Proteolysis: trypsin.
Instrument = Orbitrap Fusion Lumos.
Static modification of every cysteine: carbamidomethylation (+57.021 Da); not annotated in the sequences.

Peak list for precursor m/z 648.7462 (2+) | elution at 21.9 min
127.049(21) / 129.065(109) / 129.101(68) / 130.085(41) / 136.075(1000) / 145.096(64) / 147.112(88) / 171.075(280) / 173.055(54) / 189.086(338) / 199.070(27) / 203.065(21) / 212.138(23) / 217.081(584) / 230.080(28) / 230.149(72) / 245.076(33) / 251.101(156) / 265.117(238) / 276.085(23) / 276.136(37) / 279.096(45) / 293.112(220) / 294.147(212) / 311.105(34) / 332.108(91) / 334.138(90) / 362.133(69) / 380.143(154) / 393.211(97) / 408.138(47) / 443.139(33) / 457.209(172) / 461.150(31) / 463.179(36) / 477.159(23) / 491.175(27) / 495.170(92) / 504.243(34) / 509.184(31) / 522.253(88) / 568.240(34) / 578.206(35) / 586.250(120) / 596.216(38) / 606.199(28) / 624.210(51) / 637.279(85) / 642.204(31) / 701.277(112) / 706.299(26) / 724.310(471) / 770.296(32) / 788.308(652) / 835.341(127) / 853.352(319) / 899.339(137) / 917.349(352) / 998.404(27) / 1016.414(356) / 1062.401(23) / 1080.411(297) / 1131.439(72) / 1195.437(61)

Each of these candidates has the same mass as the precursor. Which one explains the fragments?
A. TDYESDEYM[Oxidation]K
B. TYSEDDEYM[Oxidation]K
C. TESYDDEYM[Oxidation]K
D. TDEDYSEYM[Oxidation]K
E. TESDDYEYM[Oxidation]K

A, i.e. TDYESDEYM[Oxidation]K.

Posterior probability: 0.99
Fragment annotation: 147.112 (y(1)); 294.147 (y(2)); 457.209 (y(3)); 586.250 (y(4)); 701.277 (y(5)); 788.308 (y(6)); 917.349 (y(7)); 1080.411 (y(8)); 1195.437 (y(9)); 217.081 (b(2)); 380.143 (b(3)); 509.184 (b(4)); 596.216 (b(5)); 129.101 (y(1)-H2O); 130.085 (y(1)-NH3); 230.149 (y(2)-CH4SO); 276.136 (y(2)-H2O); 393.211 (y(3)-CH4SO); 522.253 (y(4)-CH4SO); 568.240 (y(4)-H2O); 637.279 (y(5)-CH4SO); 724.310 (y(6)-CH4SO); 770.296 (y(6)-H2O); 853.352 (y(7)-CH4SO); 899.339 (y(7)-H2O); 1016.414 (y(8)-CH4SO); 1062.401 (y(8)-H2O); 1131.439 (y(9)-CH4SO); 199.070 (b(2)-H2O); 362.133 (b(3)-H2O); 491.175 (b(4)-H2O); 578.206 (b(5)-H2O); 189.086 (a(2)); 203.065 (SD internal); 245.076 (DE internal); 251.101 (DY-CO internal); 265.117 (YE-CO internal); 279.096 (DY internal); 293.112 (YE internal); 311.105 (YM[Oxidation] internal); 332.108 (ESD internal); 408.138 (DYE internal); 461.150 (ESDE internal); 495.170 (DYES internal); 136.075 (Y immonium)